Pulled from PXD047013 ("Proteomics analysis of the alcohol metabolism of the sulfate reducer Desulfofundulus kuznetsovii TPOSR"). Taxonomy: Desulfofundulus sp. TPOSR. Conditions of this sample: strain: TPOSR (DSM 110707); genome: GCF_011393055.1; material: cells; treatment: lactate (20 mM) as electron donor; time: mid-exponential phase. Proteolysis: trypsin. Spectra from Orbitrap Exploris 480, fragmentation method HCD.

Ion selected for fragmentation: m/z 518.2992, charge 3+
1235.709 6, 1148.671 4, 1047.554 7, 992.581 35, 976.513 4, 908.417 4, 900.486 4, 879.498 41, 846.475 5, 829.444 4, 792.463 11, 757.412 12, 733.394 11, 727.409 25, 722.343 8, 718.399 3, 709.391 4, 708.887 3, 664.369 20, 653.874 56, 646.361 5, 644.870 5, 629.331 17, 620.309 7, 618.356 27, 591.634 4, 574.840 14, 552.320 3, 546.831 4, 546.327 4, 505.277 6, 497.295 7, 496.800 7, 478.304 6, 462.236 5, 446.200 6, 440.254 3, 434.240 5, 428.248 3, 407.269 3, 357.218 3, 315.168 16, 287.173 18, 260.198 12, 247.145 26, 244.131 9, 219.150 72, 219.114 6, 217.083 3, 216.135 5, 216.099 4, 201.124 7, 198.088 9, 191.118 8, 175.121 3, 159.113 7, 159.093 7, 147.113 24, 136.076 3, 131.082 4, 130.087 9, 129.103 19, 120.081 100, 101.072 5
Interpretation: VFASGVISKGEAFIK
Confidence: 99%
PTMs: none; Monoisotopic mass: 1551.8661 Da; Intensity explained: 78%; Backbone bonds with an ion: 13 of 14; Neutral mass: 1551.876 Da; Order taken from the database: G10-E11
Interpreted peaks: 120.081 -> imm. F, 129.103 -> y1-H2O, 130.087 -> y1-NH3, 147.113 -> y1, 191.118 -> FA-CO internal, 198.088 -> ASG-H2O internal, 201.124 -> IS internal, 216.099 -> ASG internal, 216.135 -> SK internal, 219.114 -> FA internal, 219.150 -> a2, 244.131 -> SGV internal, 247.145 -> b2, 260.198 -> y2, 315.168 -> KGE internal, 357.218 -> SGVI internal, 407.269 -> y3, 434.240 -> a5, 440.254 -> y8++, 462.236 -> b5, 478.304 -> y4, 496.800 -> y9++, 546.327 -> y10++, 546.831 -> y10++ M+1, 574.840 -> y11++, 618.356 -> y12++, 644.870 -> y13-H2O++, 646.361 -> y6-H2O, 653.874 -> y13++, 664.369 -> y6, 718.399 -> y14-H2O++, 727.409 -> y14++, 792.463 -> y7, 879.498 -> y8, 992.581 -> y9, 1148.671 -> y11, 1235.709 -> y12